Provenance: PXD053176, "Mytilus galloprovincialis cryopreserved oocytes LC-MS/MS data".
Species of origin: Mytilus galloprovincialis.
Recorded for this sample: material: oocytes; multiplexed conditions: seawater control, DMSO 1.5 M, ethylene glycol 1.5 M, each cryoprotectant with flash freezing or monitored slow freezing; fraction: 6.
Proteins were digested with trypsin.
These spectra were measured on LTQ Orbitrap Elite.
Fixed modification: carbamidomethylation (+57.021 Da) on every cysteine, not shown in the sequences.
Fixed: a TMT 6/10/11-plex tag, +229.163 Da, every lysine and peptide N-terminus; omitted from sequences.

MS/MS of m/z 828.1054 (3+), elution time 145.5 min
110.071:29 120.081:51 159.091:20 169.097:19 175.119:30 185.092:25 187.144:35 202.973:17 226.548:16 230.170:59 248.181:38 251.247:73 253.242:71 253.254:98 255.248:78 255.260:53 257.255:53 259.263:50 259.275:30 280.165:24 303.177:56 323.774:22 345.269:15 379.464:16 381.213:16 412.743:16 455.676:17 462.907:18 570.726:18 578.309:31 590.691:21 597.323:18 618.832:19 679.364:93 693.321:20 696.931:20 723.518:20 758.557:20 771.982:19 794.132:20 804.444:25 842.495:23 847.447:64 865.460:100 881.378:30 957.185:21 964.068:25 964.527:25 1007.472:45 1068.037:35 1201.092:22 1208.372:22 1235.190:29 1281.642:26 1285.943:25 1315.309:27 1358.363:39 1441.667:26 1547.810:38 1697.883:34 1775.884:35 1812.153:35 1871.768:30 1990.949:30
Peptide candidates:
1. FSGGTVSVPSLTITNVSTSDAGR | 0.90
Formula: C103[13C]4H177N28[15N]O38; Theoretical neutral mass: 2481.2914 Da; Precursor error: +1.2 ppm; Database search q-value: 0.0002; Order taken from the database: F1-G4, V6-S7, P9-I13, T14-V16, S17-D20, A21-G22
Fragment annotation: immonium F (120.08), y(1) (175.12), whole tag (230.17), y(3) (303.18), b(4) (578.31), b(5) (679.36), y(7) (693.32), b(7)-H2O (847.45), b(7) (865.46), b(8) (964.53), y(10) (1007.47)